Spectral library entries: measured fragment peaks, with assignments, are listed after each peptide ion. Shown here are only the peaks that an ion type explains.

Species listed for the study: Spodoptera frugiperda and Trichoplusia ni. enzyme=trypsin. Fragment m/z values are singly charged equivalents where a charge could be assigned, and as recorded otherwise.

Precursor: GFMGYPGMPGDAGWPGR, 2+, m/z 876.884
120.081 2 immonium F
136.076 2 immonium Y
155.082 3 int. PG
177.102 2 a2
205.097 2 b2
329.193 10 y3
393.157 2 b4
515.273 2 y4
643.331 19 y6
912.434 57 y9
1197.548 100 y12
Match probability: 99%

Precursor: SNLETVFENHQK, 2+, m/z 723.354
120.080 2 immonium F
147.112 1 y1
202.082 36 b2
243.133 3 int. LE
258.142 2 y2-NH3
287.171 2 a3
315.166 11 b3
412.230 5 y3
444.212 2 b4
526.272 6 y4
527.253 3 b5-H2O
528.230 2 b5-NH3
655.314 6 y5
785.355 6 y6-NH3
802.384 26 y6
884.433 2 y7-NH3
901.463 12 y7
985.470 5 y8-NH3
1002.494 32 y8
1113.535 2 y9-H2O
1114.520 2 y9-NH3
1131.536 18 y9
1244.611 3 y10
1445.690 100 prec
Match probability: 99%

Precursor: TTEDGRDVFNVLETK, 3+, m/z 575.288
120.081 9 immonium F
129.102 7 y1-H2O
130.086 20 y1-NH3
147.113 6 y1
175.107 23 a2
185.092 9 b2-H2O
203.103 18 b2
230.150 4 y2-H2O
248.161 26 y2
359.193 8 y3-H2O
377.205 8 y3
490.289 15 y4
589.356 6 y5
703.402 10 y6
775.329 2 b7
802.902 7 y14-H2O 2+
803.393 3 y14-NH3 2+
850.465 7 y7
874.390 5 b8
1021.474 2 b9
1135.514 2 b10
1277.685 30 y11
1392.714 39 y12
1503.742 23 y13-H2O
1521.756 100 y13
1622.799 45 y14
Match probability: 99%

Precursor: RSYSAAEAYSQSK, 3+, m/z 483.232
129.102 9 y1-H2O
130.087 10 y1-NH3
136.075 19 immonium Y
201.087 12 int. AE
234.144 14 y2
431.220 11 y4-H2O
449.236 49 y4
494.240 13 b4
537.276 16 a5
565.275 100 b5
608.314 17 a6
612.299 50 y5
636.315 60 b6
683.334 35 y6
765.361 53 b7
794.362 12 y7-H2O
812.376 10 y7
836.386 14 b8
Match probability: 99%